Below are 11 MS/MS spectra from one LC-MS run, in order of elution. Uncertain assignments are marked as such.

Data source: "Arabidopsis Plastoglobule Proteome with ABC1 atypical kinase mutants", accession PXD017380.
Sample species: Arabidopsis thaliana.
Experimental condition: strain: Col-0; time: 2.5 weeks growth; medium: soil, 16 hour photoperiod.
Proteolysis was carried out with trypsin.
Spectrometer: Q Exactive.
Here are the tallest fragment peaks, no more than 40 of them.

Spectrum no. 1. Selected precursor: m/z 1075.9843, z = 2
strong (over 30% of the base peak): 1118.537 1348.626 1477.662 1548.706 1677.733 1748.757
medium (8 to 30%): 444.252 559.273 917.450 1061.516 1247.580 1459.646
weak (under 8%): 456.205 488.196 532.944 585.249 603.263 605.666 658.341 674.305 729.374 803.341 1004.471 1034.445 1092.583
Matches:
  SEVSAEAETEGGSSTAVDEAPK, probability 0.99
Modifications: none | Precursor mass error: +1.9 ppm
Peaks accounted for:
444.25 y4
456.21 b5-H2O
559.27 y5
585.25 b6-H2O
603.26 b6
658.34 y6
674.31 b7
729.37 y7
803.34 b8
917.45 y9
1004.47 y10
1061.52 y11
1118.54 y12
1247.58 y13
1348.63 y14
1459.65 y15-H2O
1477.66 y15
1548.71 y16
1677.73 y17
1748.76 y18

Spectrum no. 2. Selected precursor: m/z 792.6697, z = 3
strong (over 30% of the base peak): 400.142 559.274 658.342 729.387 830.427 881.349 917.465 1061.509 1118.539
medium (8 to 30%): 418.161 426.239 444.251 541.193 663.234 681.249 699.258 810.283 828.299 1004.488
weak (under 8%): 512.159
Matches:
  NSSEVSAEAETEGGSSTAVDEAPK with an aluminium ion in place of three protons (+23.958 Da); the site is not settled, probability 0.90
Peaks accounted for:
426.24 y4-H2O
444.25 y4
541.19 b5
559.27 y5
658.34 y6
681.25 b7-H2O
699.26 b7
729.39 y7
810.28 b8-H2O
828.30 b8
830.43 y8
917.47 y9
1004.49 y10
1061.51 y11
1118.54 y12

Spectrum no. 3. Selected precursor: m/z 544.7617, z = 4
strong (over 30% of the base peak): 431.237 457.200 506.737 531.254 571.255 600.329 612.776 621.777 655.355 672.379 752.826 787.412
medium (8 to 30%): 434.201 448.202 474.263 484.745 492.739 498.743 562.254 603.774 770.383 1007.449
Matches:
  HSGRP[Oxidation]GGM[Oxidation]TVETFDQLQQR, probability 0.30
Peaks accounted for:
431.24 y3
448.20 b9-H2O^2+
457.20 b9^2+
506.74 b10^2+
562.25 b11-H2O^2+
571.26 b11^2+
612.78 b12-H2O^2+
621.78 b12^2+
655.36 y5-NH3
672.38 y5
752.83 b14^2+
770.38 y6-NH3
787.41 y6

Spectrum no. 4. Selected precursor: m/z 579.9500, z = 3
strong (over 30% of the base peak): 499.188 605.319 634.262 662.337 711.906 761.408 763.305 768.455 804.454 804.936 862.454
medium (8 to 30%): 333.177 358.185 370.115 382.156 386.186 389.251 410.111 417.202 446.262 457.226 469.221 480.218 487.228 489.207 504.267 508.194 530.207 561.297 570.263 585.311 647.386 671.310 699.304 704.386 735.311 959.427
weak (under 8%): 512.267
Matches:
  RNDTM[Oxidation]ELTVTDIE[Carbamidomethyl]K, probability 0.40
  RNDTM[Oxidation]ELTVTDIEK[Carbamidomethyl], probability 0.30
The doubt is over which residue is modified.
Peaks accounted for (first sequence):
333.18 y2
358.19 a3
382.16 b6^2+
417.20 internal TVTD
446.26 y3
469.22 b4-H2O
480.22 b8-H2O^2+
487.23 b4
570.26 b5-CH4SO
634.26 b5
662.34 y5
699.30 b6-CH4SO
735.31 a6
761.41 y6
763.31 b6
862.45 y7
959.43 b8-H2O

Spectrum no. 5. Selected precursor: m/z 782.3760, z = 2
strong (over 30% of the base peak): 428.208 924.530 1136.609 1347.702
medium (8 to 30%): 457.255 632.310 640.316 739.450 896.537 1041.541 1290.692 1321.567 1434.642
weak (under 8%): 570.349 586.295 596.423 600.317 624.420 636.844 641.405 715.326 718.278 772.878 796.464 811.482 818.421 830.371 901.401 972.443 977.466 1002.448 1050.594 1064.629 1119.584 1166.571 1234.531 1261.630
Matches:
  KLSTMTADEYFEK at M+1, probability 0.90
Modifications: none
Peaks accounted for:
586.30 y4
715.33 y5
772.88 precursor-H2O^2+
830.37 y6
901.40 y7
977.47 b9
1002.45 y8
1234.53 y10
1321.57 y11
1434.64 y12

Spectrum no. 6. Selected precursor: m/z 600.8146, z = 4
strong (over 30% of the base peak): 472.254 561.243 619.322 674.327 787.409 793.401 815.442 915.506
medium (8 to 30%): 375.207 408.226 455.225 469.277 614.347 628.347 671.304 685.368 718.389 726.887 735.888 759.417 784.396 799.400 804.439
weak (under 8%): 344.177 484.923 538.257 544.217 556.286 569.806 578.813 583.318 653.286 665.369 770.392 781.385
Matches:
  RW[Dioxidation]ADIIKPGSVNTDPVFPNNK, probability 0.85
Modifications: dioxidation on W2 | Precursor mass error: +2.5 ppm
Peaks accounted for:
408.23 y7^2+
455.23 y4-NH3
472.25 y4
544.22 b4-NH3
561.24 b4
569.81 b10-H2O^2+
578.81 b10^2+
619.32 y5
628.35 b11^2+
674.33 b5
685.37 b12^2+
718.39 y6
726.89 b13-H2O^2+
735.89 b13^2+
759.42 a6
770.39 b6-NH3
784.40 b14-H2O^2+
787.41 b6
793.40 b14^2+
815.44 y7
915.51 b7

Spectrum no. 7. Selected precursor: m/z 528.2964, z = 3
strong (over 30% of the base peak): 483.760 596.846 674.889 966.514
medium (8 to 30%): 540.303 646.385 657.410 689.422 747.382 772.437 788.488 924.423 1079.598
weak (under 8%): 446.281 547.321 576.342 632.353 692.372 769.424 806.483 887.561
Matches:
  SFGVLIH[Carbamidomethyl]DQGIALR, probability 0.75
Peaks accounted for:
483.76 y8^2+
540.30 y9^2+
596.85 y10^2+
646.39 y11^2+
657.41 y6
674.89 y12^2+
772.44 y7
966.51 y8
1079.60 y9

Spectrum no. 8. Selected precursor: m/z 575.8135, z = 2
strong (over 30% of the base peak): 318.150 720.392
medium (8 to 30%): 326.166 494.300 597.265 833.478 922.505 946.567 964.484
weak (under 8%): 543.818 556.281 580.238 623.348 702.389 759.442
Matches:
  GM[Oxidation]LLPEVFTK, probability 0.99
Modifications: oxidation on M2 | Precursor mass error: +1.8 ppm
Peaks accounted for:
318.15 b3
494.30 y4
543.82 precursor-CH4SO^2+
623.35 y5
702.39 y6-H2O
720.39 y6
833.48 y7
946.57 y8

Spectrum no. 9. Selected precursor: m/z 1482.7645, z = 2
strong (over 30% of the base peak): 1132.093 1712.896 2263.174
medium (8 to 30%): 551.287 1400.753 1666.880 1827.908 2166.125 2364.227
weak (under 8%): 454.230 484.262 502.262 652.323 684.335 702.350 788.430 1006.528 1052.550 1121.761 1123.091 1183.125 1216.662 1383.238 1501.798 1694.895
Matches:
  EAPVGFTPPQLDPNTPSPIFAGS[Formyl]TGGLLR, probability 0.25
  EAPVGFTPPQLDPNTPSPIFAGST[Formyl]GGLLR, probability 0.10
The doubt is over which residue is modified.
Peaks accounted for (first sequence):
454.23 b5
551.29 internal PPQLD
684.34 b7-H2O
702.35 b7
788.43 y8
1006.53 y10
1123.09 y22-H2O^2+
1132.09 y22^2+
1216.66 y12
1400.75 y14
1501.80 y15
1694.90 y17-H2O
1712.90 y17
1827.91 y18
2166.13 y21
2263.17 y22
2364.23 y23

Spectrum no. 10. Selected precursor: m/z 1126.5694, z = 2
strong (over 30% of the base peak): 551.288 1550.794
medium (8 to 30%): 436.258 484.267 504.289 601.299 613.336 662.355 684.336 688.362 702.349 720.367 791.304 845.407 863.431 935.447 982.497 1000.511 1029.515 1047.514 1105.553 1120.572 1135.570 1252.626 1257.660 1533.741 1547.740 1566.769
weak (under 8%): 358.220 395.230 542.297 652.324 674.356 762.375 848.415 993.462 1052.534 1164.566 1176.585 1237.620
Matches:
  EAPVGFTPPQLDPNTPSPIFAG, probability 0.60
Peaks accounted for:
395.23 internal PSPI
436.26 internal PPQL
504.29 y5
542.30 internal PSPIF
551.29 internal PPQLD
601.30 b6
613.34 internal PSPIFA
674.36 a7
684.34 b7-H2O
688.36 y7
702.35 b7
982.50 y10-H2O
1000.51 y10
1120.57 b11-NH3
1252.63 b12
1533.74 y15-NH3
1547.74 b15-NH3
1550.79 y15

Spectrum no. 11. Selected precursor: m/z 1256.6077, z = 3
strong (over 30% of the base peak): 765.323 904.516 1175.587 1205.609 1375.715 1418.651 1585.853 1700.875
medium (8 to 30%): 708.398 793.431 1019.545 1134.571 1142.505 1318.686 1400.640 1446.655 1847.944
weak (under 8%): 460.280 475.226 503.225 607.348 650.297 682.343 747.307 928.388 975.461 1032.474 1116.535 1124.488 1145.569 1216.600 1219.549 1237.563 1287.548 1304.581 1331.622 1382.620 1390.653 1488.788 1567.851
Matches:
  IN[Deamidated]GLDGVGEGNDLYPGGQYFDPLGLADDPVTFAELK, probability 0.70
  INGLDGVGEGN[Deamidated]DLYPGGQYFDPLGLADDPVTFAELK, probability 0.15
The doubt is over which residue is modified.
Peaks accounted for (first sequence):
460.28 y4
503.23 internal PGGQY
607.35 y5
650.30 internal PGGQYF
708.40 y6
793.43 y15^2+
904.52 y8
1019.55 y9
1124.49 b12-H2O
1134.57 y10
1142.51 b12
1175.59 y22^2+
1205.61 y11
1237.56 b13-H2O
1318.69 y12
1375.72 y13
1390.65 a14
1400.64 b14-H2O
1418.65 b14
1488.79 y14
1567.85 y15-H2O
1585.85 y15
1700.88 y16
1847.94 y17